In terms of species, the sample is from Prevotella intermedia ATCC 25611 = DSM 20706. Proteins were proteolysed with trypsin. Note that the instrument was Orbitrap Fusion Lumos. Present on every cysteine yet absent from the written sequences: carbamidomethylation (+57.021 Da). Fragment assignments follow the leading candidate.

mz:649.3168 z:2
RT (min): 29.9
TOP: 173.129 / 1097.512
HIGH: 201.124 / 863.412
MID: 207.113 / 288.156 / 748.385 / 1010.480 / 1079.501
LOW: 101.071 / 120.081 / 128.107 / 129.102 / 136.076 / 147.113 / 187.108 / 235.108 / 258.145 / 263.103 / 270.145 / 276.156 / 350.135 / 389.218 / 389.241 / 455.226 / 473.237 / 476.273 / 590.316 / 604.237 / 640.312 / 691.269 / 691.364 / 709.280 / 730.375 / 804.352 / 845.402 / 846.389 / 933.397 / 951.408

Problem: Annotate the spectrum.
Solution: 120.081 -> imm(F); 129.102 -> y1-H2O; 147.113 -> y1; 173.129 -> a2; 187.108 -> internal-VS; 201.124 -> b2; 207.113 -> internal-SF-CO; 235.108 -> internal-SF; 258.145 -> y2-H2O; 263.103 -> internal-FD; 270.145 -> b3-H2O; 276.156 -> y2; 288.156 -> b3; 350.135 -> internal-SFD; 389.241 -> y3; 476.273 -> y4; 590.316 -> y5; 640.312 -> precursor-H2O²⁺; 691.364 -> y6; 730.375 -> y7-H2O; 748.385 -> y7; 804.352 -> b8-H2O; 845.402 -> y8-H2O; 846.389 -> y8-NH3; 863.412 -> y8; 1010.480 -> y9; 1079.501 -> y10-H2O; 1097.512 -> y10

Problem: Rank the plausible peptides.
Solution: TVSFDGTNSLEK
Est. probability: 0.99

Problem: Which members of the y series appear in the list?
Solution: y1, y2, y3, y4, y5, y6, y7, y8, y9 and y10.

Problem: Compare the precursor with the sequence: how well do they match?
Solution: -0.5 ppm, based on a calculated m/z of 649.3172.